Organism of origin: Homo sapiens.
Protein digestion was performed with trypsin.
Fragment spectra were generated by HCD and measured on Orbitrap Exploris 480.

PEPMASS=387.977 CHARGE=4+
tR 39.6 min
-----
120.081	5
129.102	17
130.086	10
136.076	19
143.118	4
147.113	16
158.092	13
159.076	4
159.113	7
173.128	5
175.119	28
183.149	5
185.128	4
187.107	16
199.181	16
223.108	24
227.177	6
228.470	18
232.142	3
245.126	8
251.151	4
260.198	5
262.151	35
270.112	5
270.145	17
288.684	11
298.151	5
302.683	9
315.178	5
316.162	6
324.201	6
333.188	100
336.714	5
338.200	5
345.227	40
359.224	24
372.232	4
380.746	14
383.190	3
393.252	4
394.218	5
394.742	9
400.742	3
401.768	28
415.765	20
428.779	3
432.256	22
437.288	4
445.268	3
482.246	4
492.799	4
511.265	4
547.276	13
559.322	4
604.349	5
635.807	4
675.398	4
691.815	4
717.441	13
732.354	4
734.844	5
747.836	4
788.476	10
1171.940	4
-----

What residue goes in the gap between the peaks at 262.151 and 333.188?
The spacing comes out at 71.037. That corresponds to alanine (A), residue mass 71.037.

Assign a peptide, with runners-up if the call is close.
HGKAPILIATDVASR
Confidence: near certain
Alternatives: none

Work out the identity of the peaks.
mz,ion
333.19,y3
262.15,y2
175.12,y1
359.22,b7++
432.26,y4
415.77,b8++
199.18,int IL-CO
717.44,b7
158.09,y1-NH3
302.68,b6++
245.13,y2-NH3
316.16,y3-NH3
227.18,int IL
315.18,y3-H2O
394.22,b4
185.13,int IA
492.80,b10-H2O++
159.08,int AS
559.32,b11++